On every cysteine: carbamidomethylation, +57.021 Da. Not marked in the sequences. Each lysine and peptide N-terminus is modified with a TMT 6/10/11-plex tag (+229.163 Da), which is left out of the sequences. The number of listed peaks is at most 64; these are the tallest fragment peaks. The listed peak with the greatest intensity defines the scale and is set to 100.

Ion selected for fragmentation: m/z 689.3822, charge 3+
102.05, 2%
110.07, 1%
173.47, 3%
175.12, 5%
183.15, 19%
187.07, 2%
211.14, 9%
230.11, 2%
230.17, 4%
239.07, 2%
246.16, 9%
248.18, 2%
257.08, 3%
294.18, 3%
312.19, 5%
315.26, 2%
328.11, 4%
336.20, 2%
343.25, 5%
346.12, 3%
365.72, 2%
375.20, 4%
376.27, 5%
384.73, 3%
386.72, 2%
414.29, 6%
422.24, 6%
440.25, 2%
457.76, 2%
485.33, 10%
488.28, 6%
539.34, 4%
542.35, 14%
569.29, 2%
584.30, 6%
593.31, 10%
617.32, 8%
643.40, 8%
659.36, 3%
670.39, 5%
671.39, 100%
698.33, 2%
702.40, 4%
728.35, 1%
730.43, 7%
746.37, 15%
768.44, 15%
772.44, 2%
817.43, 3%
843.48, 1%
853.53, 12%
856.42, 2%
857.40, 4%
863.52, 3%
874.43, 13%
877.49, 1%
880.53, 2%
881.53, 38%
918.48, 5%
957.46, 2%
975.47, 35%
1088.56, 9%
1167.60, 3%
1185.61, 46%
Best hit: IAAGEPLPLTQEEIEAR - 0.99
PTMs: only the fixed ones | Elemental formula: C88[13C]4H153N22[15N]O30 | Bonds covered: 16 of 16 | Organism: Chaetomium thermophilum | Residues the ladder does not order: none
Fragment assignments:
175.12	y1
246.16	y2
375.20	y3
488.28	y4
617.32	y5
746.37	y6
874.43	y7
975.47	y8
1088.56	y9
1185.61	y10
593.31	y10 2+
343.25	b1
414.29	b2
485.33	b3
542.35	b4
671.39	b5
768.44	b6
881.53	b7
728.35	y6-H2O
856.42	y7-H2O
857.40	y7-NH3
957.46	y8-H2O
1167.60	y10-H2O
584.30	y10-H2O 2+
863.52	b7-H2O
315.26	a1
643.40	a5
853.53	a7
183.15	int PL-CO
187.07	int GE
211.14	int PL
230.11	int TQ
294.18	int PLT-H2O
312.19	int PLT
440.25	int PLTQ
569.29	int PLTQE
698.33	int PLTQEE
102.05	immonium E
230.17	tag ion

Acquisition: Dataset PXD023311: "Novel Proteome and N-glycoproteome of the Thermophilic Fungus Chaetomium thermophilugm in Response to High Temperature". The biological source of the sample is Thermochaetoides thermophila. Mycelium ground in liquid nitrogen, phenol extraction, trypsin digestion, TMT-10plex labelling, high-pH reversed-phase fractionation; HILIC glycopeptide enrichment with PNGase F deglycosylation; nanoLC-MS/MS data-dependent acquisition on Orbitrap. Experimental condition: strain: CGMCC 3.17990; material: mycelium; medium: CCM medium; time: 3 days growth; temperature: 30, 50 and 55 °C mixed in one TMT set; fraction: 5. The protease used was trypsin. MS instrument: Q Exactive Plus | fragmentation: HCD.